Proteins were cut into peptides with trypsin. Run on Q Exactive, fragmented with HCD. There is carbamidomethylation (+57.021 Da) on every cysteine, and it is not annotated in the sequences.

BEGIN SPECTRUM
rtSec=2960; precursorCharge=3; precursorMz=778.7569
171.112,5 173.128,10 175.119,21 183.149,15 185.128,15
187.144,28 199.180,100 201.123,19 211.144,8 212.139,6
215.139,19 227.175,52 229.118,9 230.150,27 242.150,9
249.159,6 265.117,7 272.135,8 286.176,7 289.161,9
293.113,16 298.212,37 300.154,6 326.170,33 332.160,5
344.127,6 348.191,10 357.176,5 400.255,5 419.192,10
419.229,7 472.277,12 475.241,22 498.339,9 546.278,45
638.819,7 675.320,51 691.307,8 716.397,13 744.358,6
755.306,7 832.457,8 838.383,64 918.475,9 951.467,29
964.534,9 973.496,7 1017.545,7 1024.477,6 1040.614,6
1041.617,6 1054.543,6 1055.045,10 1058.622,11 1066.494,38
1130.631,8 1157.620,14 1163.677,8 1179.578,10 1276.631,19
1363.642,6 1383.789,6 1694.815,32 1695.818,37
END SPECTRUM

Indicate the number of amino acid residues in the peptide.
Length: 20 residues.

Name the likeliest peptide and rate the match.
{"LIALTKPSFSPLDLYEAWNR": 0.99}

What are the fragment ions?
175.119	y1
183.149	int. PL-CO
185.128	int. IA
187.144	int. LT-CO
199.180	a2
201.123	int. LD-CO
211.144	int. PL
212.139	int. TK-H2O
215.139	int. LT
227.175	b2
229.118	int. LD
230.150	int. TK
265.117	int. YE-CO
272.135	y2-NH3
286.176	int. ALT
289.161	y2
293.113	int. YE
298.212	b3
326.170	int. PLD
332.160	int. PSF
419.192	int. PSFS
475.241	y3
546.278	y4
638.819	y10++
675.320	y5
838.383	y6
951.467	y7
1040.614	b10-H2O
1041.617	b10-H2O M+1
1054.543	y18++
1055.045	y18++ M+1
1058.622	b10
1066.494	y8
1179.578	y9
1276.631	y10
1383.789	b13
1694.815	y14
1695.818	y14 M+1

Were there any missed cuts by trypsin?
Missed sites: 0.

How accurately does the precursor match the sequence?
With a calculated m/z of 778.7546, the error comes to +3.0 ppm.

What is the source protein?
M18 family aminopeptidase (lap, B5Y7J5, Coprothermobacter proteolyticus), residues 310 to 329.